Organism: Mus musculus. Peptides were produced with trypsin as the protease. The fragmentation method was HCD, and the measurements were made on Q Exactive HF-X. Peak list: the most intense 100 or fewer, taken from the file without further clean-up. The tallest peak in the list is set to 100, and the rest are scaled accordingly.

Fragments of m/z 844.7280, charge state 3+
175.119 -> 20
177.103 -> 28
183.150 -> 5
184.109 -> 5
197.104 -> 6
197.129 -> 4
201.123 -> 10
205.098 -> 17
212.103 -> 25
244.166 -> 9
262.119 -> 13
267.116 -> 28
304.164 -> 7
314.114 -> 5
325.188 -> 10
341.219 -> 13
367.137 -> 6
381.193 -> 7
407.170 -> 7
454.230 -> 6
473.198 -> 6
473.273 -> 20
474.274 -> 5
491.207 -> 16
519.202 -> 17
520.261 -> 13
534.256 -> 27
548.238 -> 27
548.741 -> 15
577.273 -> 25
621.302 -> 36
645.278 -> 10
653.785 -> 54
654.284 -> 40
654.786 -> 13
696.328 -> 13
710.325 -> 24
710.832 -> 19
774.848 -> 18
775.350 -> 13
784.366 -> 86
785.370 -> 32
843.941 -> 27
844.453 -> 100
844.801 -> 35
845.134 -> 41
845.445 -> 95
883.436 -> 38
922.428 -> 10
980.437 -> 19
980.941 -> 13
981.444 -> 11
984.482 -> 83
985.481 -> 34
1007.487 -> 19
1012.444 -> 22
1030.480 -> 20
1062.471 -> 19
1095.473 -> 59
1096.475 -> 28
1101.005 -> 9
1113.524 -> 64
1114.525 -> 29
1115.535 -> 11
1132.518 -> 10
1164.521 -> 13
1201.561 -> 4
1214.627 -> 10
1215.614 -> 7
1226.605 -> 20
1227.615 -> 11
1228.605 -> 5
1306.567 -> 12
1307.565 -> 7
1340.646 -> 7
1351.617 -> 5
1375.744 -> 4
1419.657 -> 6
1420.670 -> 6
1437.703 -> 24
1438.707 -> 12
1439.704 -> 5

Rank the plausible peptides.
MYSHPLHNDPNLETVYTLCER (very high, 99%)

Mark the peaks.
ion	m/z
y1	175.119
y2	304.164
y3	407.170
y4	520.261
y5	621.302
y6	784.366
y7	883.436
y8	984.482
y9	1113.524
y10	1226.605
y11	1340.646
y12	1437.703
y17 2+	1007.487
b4	519.202
b8	980.437
b9	1095.473
b9 2+	548.238
b11	1306.567
b11 2+	653.785
b12	1419.657
b12 2+	710.325
b13 2+	774.848
y12-NH3	1420.670
b11-NH3 2+	645.278
a2	267.116
a4	491.207
internal PN-CO	184.109
internal TV	201.123
internal PN	212.103
internal PNL	325.188
internal HND	367.137
internal PNLE	454.230
internal PLHND	577.273
b9 2+ 13C	548.741
b11 2+ 13C	654.284
b11 2+ 13C2	654.786
b12 2+ 13C	710.832
b13 2+ 13C	775.350
y6 13C	785.370
b8 13C	981.444
y8 13C	985.481
b9 13C	1096.475
y9 13C	1114.525
y9 13C2	1115.535
y10 13C	1227.615
b11 13C	1307.565
y12 13C	1438.707
y12 13C2	1439.704

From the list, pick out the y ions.
y1, y2, y3, y4, y5, y6, y7, y8, y9, y10, y11, y12 and y17.